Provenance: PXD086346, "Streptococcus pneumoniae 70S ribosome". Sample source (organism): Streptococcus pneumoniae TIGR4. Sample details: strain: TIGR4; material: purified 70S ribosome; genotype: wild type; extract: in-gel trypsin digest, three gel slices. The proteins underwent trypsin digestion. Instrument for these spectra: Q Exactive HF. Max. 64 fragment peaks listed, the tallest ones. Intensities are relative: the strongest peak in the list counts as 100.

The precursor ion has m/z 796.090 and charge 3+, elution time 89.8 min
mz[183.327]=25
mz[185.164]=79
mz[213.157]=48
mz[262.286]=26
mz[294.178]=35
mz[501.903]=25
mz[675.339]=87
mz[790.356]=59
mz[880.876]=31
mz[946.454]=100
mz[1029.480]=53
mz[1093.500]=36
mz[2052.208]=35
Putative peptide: VIEATEPLTILLM[+15.9949]GVDTGNVER
Certainty: 0.30
Could also be: VIEATEPITILLM[+15.9949]GVDTGNVER 0.30
Neutral mass: 2385.248 Da
Fragment matches (top candidate): 185.164 is a2+, 213.157 is b2+, 675.339 is y6+, 790.356 is y7+, 946.454 is y9+, 1093.500 is y10+